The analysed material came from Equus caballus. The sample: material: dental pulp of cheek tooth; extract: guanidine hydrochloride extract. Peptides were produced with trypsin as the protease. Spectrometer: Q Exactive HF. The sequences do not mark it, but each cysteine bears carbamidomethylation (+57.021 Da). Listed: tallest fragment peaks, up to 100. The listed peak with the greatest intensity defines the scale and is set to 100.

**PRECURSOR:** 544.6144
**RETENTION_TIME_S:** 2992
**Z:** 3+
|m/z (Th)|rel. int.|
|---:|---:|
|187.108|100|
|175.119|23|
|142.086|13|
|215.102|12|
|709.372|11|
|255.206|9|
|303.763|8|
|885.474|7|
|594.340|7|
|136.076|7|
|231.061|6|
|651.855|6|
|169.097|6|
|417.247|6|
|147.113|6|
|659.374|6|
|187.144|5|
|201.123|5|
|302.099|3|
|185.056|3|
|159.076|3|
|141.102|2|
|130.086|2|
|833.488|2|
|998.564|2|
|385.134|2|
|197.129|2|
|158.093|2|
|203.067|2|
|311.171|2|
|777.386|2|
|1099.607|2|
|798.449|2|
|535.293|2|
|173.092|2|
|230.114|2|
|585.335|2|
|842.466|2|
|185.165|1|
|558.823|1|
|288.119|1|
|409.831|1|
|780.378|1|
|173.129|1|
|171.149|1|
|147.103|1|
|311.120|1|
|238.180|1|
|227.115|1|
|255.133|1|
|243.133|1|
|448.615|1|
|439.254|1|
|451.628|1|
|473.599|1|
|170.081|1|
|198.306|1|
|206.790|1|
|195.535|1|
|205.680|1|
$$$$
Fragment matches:
* 175.119 = y1 +R
* 417.247 = y3 +LE
* 659.374 = y5 +LE
* 558.823 = y9++
* 594.340 = y10++ +A
* 651.855 = y11++ +D
* 709.372 = y12++ +D
* 215.102 = b2 +DV
* 158.093 = y1-NH3
* 798.449 = y6-NH3
* 885.474 = y7-NH3
* 998.564 = y8-NH3
* 1099.607 = y9-NH3
* 585.335 = y10-H2O++
* 187.108 = a2
* 173.092 = AT internal
* 173.129 = LS-CO internal
* 201.123 = LS internal
* 203.067 = DD-CO internal
* 231.061 = DD internal
* 243.133 = LE internal
* 288.119 = DAT internal
* 302.099 = DDA internal
Rank 1: DVDDATLSRLELER
How sure: 0.99
Calculated monoisotopic mass: 1630.8162 Da | Precursor mass error: +3.1 ppm | Intensity explained: 67% | Protein match: Peripherin (PRPH, F7DQ79) | Location: 202-215 | Observed mass: 1630.821 Da | Residues whose order the peaks leave open: D1-V2, T6-R9, L10-E11, L12-E13